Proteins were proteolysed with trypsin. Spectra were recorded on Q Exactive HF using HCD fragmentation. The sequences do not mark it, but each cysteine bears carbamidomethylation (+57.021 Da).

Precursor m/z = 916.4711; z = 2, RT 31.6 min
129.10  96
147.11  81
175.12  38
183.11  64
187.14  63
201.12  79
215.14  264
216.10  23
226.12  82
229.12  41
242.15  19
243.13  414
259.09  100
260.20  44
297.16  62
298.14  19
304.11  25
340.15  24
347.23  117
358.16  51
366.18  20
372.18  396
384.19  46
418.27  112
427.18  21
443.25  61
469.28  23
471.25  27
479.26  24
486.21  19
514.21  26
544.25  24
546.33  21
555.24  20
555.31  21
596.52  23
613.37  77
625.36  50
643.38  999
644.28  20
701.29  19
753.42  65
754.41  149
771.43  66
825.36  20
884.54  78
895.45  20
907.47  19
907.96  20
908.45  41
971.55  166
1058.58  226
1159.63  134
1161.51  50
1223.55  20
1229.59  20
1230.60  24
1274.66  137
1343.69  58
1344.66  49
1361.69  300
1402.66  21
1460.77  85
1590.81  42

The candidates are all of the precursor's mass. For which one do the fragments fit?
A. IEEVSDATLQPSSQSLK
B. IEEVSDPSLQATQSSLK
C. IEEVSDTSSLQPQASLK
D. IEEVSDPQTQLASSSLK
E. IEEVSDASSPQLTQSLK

Choice C, IEEVSDTSSLQPQASLK. Tally of matched b and y ions: 10 for A, 10 for B, 16 for C, 10 for D and 10 for E.

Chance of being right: 99%
Ion assignments: [(129.10, "y_1-H2O+"), (147.11, "y_1+"), (183.11, "int SL-H2O"), (201.12, "int SL"), (215.14, "a_2+"), (226.12, "int QP"), (229.12, "int EV"), (242.15, "int LQ"), (243.13, "b_2+"), (259.09, "int EE"), (260.20, "y_2+"), (297.16, "int PQA"), (304.11, "int SDT"), (340.15, "int EEV-H2O"), (347.23, "y_3+"), (358.16, "int EEV"), (372.18, "b_3+"), (384.19, "int PQAS"), (418.27, "y_4+"), (443.25, "a_4+"), (471.25, "b_4+"), (546.33, "y_5+"), (625.36, "y_6-H2O+"), (643.38, "y_6+"), (753.42, "y_7-H2O+"), (754.41, "y_7-NH3+"), (771.43, "y_7+"), (907.47, "parent-H2O++"), (907.96, "parent-NH3++"), (908.45, "parent-NH3++ isotope"), (971.55, "y_9+"), (1058.58, "y_10+"), (1159.63, "y_11+"), (1274.66, "y_12+"), (1343.69, "y_13-H2O+"), (1344.66, "y_13-NH3+"), (1361.69, "y_13+"), (1460.77, "y_14+")]